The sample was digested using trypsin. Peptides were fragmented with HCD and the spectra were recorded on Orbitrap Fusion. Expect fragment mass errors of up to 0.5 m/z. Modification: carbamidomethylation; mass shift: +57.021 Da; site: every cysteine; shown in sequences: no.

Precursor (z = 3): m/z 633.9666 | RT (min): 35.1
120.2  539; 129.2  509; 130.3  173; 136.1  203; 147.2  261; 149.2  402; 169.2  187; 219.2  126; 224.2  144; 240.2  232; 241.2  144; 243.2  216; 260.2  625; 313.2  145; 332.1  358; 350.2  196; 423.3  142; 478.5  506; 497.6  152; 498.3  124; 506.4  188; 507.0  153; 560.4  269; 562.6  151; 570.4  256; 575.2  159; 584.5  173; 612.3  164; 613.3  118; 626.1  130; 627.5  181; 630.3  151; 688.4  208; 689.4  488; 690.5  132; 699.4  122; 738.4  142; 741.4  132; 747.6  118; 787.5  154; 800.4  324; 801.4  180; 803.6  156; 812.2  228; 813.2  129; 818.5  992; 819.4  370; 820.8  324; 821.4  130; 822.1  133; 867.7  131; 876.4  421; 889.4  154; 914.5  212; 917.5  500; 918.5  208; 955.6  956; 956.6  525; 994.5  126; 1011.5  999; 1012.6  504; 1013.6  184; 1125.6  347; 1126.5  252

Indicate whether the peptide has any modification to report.
Negative.

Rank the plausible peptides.
MQEEEKNPNTEFYLK
Match probability: 0.99
Alternatives: none found

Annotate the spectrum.
mz,ion
120.2,imm. F
129.2,y1-H2O
136.1,imm. Y
147.2,y1
243.2,y2-NH3 or b2-NH3
260.2,y2
423.3,y3
506.4,y8++
570.4,y4
627.5,y10++
699.4,y5
747.6,y12-H2O++
800.4,y6
801.4,y6 isotope
820.8,b13++ or y13++
889.4,b7
914.5,y7
994.5,y8-NH3
1011.5,y8
1012.6,y8 isotope
1125.6,y9
1126.5,y9 isotope